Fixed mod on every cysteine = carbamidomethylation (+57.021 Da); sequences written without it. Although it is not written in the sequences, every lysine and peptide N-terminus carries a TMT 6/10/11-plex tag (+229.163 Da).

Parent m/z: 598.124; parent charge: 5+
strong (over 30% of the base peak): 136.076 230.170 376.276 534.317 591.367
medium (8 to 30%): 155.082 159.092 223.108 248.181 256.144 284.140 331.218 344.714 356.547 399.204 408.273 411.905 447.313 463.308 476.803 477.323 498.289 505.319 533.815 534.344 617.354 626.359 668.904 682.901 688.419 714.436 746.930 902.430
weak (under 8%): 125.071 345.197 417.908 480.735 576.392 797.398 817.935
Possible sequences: {"DIKHDPSLQPWSASYDPGSAK": "99%"}
Mods: only the fixed ones
Calculated mass: 2985.5805 Da
Bond coverage: 12 of 20
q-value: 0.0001
Protein: Carbonic anhydrase 3 (Ca3, P16015)
Protein positions: 37-57
Organism: Mus musculus
Fragment matches:
- y1+, 376.276
- y2+, 447.313
- y3+, 534.344
- y4+, 591.367
- y5+, 688.419
- y5++, 344.714
- b1+, 345.197
- b3++, 408.273
- b4++, 476.803
- b5++, 534.317
- b5+++, 356.547
- b7++, 626.359
- b7+++, 417.908
- b8++, 682.901
- b9++, 746.930
- b9+++, 498.289
- b7-H2O++, 617.354
- internal PG, 155.082
- internal PW-CO, 256.144
- internal PW, 284.140
- Imm-Y, 136.076
- Imm-W, 159.092
- whole tag, 230.170

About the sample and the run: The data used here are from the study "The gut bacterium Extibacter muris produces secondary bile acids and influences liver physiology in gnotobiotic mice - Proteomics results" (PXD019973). Species: Mus musculus. The sample: material: liver. The proteins had been digested by trypsin. Spectra from Q Exactive HF.